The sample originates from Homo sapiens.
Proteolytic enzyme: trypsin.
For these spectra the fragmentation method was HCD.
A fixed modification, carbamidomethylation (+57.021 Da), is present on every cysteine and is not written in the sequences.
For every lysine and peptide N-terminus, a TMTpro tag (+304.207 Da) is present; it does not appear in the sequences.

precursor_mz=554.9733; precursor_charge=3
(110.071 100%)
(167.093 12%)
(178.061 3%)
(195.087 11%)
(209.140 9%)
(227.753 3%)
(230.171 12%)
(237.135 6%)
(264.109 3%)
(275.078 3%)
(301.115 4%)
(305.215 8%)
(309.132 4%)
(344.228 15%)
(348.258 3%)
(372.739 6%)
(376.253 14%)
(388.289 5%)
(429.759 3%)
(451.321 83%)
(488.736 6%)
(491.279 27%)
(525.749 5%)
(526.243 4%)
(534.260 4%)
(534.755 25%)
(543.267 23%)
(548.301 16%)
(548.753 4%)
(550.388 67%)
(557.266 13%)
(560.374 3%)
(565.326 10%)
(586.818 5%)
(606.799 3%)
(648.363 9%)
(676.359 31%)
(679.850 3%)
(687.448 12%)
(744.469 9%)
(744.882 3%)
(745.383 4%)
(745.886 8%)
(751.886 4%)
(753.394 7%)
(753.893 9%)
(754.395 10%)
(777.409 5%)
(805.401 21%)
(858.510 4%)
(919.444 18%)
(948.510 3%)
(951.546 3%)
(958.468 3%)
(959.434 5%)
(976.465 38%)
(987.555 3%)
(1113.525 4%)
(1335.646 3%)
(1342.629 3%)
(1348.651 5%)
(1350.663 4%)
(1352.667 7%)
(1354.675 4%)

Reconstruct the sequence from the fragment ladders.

Precursor m/z = 554.9733, charge = 3+, neutral mass = 1661.898 Da.

y series, C-terminal residue first, counted from water plus a proton (19.018):
y1 451.321: +432.303 = K(+304.21)
y2 550.388: +99.067 = V
y3 687.448: +137.060 = H
y4 744.469: +57.021 = G
y5 858.510: +114.041 = N
y6 987.555: +129.045 = E
From the last y ion to the intact peptide (MH+): 675.35 = an unread stretch

b series (read from the N-terminus; start 1.007, a proton):
b1 376.253: +375.246 = A with the terminal +304.21
b2 491.279: +115.026 = maybe D
b3 548.301: +57.022 = G
b4 676.359: +128.058 = Q
b5 805.401: +129.042 = E
b6 919.444: +114.043 = N
b7 976.465: +57.021 = G
b8 1113.525: +137.060 = H
What is left from the last b ion to MH+ less water: 531.37 = possibly K(+304.21) + V (order not shown)

So far the sequence reads A{115.026}GQENGHVK, with masses in place of the unread parts.

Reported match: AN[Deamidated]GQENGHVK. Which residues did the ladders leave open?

115.026: N[Deamidated], 115.027 by calculation
The whole peptide comes to 1661.898 Da, against 1661.898 measured.

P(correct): 99%
Explained peaks: y1+ at 451.321; y2+ at 550.388; y3+ at 687.448; y3++ at 344.228; y4+ at 744.469; y4++ at 372.739; y5+ at 858.510; y5++ at 429.759; y6+ at 987.555; y8++ at 586.818; b1+ at 376.253; b2+ at 491.279; b3+ at 548.301; b4+ at 676.359; b5+ at 805.401; b6+ at 919.444; b7+ at 976.465; b8+ at 1113.525; b8++ at 557.266; b9++ at 606.799; b7-NH3+ at 959.434; b8-NH3++ at 548.753; a1+ at 348.258; a4+ at 648.363; a5+ at 777.409; int(GH-CO) at 167.093; int(GH) at 195.087; int(HV-CO) at 209.140; int(HV) at 237.135; int(N[Deamidated]GQ) at 301.115; int(NGH) at 309.132; imm H at 110.071; intact tag at 305.215